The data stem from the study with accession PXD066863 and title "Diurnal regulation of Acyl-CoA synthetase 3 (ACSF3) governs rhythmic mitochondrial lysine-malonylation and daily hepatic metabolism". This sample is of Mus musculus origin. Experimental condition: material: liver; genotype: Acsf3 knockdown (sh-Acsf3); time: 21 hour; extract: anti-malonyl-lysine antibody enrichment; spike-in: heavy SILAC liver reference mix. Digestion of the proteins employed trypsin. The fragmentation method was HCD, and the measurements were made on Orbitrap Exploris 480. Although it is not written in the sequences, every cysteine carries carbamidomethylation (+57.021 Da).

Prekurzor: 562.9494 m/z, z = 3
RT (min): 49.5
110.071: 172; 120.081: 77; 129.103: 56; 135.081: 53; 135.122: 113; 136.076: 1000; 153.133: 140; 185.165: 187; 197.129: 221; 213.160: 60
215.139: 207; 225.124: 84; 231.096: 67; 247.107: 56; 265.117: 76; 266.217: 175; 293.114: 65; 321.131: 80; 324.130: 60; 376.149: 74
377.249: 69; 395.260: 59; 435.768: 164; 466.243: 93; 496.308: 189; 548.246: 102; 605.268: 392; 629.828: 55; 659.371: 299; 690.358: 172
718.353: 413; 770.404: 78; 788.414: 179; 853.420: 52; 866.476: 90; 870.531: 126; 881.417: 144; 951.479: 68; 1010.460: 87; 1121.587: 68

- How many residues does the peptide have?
  Length: 14 residues.

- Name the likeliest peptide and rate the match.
  1. ELGEHGLYEYTELK(+6.02) - very strong, 99%

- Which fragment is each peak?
  110.071 imm. H | 135.122 y1-18 | 136.076 imm. Y | 153.133 y1 | 215.139 a2 | 225.124 b2-18 | 231.096 int(TE) | 247.107 int(YT-18) | 265.117 int(YT) | 266.217 y2 | 293.114 int(YE) | 324.130 int(GEH) | 377.249 y3-18 | 395.260 y3 | 496.308 y4 | 548.246 b5-18 | 605.268 b6-18 | 629.828 y10^2 | 659.371 y5 | 718.353 b7-18 | 770.404 y6-18 | 788.414 y6 | 881.417 b8-18 | 951.479 y7 | 1010.460 b9-18 | 1121.587 y9

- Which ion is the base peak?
  At m/z 136.076: imm. Y, corresponding to the immonium ion of tyrosine.

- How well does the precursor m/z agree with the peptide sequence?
  By calculation the m/z is 562.9487, which means an error of +1.2 ppm.